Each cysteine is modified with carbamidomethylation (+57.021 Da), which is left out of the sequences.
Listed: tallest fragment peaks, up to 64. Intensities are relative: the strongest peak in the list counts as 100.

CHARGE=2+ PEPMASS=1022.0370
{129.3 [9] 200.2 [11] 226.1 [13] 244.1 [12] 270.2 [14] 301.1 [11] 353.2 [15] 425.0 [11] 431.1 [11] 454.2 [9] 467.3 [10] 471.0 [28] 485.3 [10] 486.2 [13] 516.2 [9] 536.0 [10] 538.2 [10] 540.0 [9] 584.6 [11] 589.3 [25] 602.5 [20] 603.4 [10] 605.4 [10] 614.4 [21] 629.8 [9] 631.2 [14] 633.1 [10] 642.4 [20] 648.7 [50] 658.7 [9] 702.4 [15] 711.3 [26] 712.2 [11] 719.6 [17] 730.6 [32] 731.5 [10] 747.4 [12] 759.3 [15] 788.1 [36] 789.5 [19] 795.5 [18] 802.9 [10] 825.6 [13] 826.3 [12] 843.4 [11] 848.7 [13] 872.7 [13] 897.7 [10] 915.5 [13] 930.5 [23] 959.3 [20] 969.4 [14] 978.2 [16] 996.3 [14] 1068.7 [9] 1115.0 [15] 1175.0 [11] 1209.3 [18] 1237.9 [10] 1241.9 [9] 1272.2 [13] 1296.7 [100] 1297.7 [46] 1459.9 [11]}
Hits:
1. VNEGALYPQAQITGAVQQR: 99%
Modified residues: none; Chemical formula: C88H143N27O29; Calculated monoisotopic mass: 2042.0545 Da; Precursor error: +2.4 ppm; Cleavages seen: 6 of 18; Precursor neutral mass: 2042.059 Da; Order not shown by the fragments: V1-N2, E3-A5, P8-I12, T13-V16, Q17-R19
Matched peaks: 431.1: y3; 454.2: b5-NH3; 471.0: b5; 648.7: y12^2; 730.6: y13^2; 747.4: b7; 759.3: y7; 826.3: b8-H2O; 915.5: y17^2; 1296.7: y12; 1297.7: y12+i; 1459.9: y13

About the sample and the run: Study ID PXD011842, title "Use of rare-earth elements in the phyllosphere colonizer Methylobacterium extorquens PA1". The sample was prepared from Methylorubrum extorquens PA1. Sample conditions: strain: PA1; material: bacterial cells. The sample was digested using trypsin. For these measurements the instrument was Orbitrap Fusion and fragmentation was done by HCD. Fragment masses are of low resolution, good to about 0.5 m/z.